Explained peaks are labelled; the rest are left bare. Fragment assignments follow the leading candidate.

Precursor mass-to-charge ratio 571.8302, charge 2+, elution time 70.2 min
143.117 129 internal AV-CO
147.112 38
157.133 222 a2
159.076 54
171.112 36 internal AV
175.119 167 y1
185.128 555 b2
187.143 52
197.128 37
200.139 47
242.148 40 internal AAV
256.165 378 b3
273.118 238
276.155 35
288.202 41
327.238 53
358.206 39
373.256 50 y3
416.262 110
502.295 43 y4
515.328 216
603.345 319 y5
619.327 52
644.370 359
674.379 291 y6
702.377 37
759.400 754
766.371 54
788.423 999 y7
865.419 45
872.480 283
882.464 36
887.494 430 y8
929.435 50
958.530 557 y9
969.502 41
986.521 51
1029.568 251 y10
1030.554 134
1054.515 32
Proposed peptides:
- IAAVNATEVVR - 99%
Molecular formula: C49H87N15O16
Monoisotopic mass: 1141.6455 Da
Error: +0.3 ppm
Matched intensity: 61%
Bonds covered: 9 of 10
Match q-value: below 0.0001
Protein match: Heat-shock protein Hsp33 (B9G79_12500, A0A1Z3NA44)
Residues: 18-28
Protein's organism: Bdellovibrio bacteriovorus
Measured neutral mass: 1141.646 Da
Probable second peptide in the scan: TGNLDEVQIR [z=2] - b2 159.08, b3 273.12, y2 288.20, y3 416.26, y4 515.33, y5 644.37, y6 759.40, y7 872.48, y8 986.52

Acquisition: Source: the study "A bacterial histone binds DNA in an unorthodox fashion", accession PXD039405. The protease here was trypsin. Fragmented by HCD.